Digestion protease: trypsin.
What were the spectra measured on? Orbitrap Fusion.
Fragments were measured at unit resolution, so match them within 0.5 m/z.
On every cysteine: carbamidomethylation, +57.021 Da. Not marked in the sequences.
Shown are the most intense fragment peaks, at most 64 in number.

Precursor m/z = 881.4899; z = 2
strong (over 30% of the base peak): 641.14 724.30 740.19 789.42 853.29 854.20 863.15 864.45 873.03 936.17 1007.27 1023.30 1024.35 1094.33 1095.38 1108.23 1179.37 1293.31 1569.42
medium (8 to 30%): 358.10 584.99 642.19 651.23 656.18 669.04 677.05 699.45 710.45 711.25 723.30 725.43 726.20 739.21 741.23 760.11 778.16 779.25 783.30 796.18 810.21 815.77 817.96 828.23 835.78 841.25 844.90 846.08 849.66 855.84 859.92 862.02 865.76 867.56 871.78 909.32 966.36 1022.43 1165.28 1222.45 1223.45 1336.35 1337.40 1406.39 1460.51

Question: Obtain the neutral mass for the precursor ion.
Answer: 1760.965 Da, obtained as 2 × (m/z − 1.00728).

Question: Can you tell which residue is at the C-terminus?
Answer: Arginine, written R.

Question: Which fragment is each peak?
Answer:
- y6, 641.14
- y7, 740.19
- y8, 853.29
- y9, 966.36
- y10, 1023.30
- y11, 1094.33
- y13, 1222.45
- y16^2+, 789.42
- b8, 739.21
- b9, 796.18
- b10, 909.32
- b11, 1022.43
- b7-NH3, 651.23
- b9-H2O, 778.16
- y6 isotope, 642.19
- y7 isotope, 741.23
- y8 isotope, 854.20
- y10 isotope, 1024.35
- y11 isotope, 1095.38

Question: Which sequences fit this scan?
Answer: {"LAIQNGAAGIIVSNHGAR": "99%"}

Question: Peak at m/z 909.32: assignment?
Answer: The peak at m/z 909.32 is assigned to b10, which represents the first 10 residues (LAIQNGAAGI), charge 1+.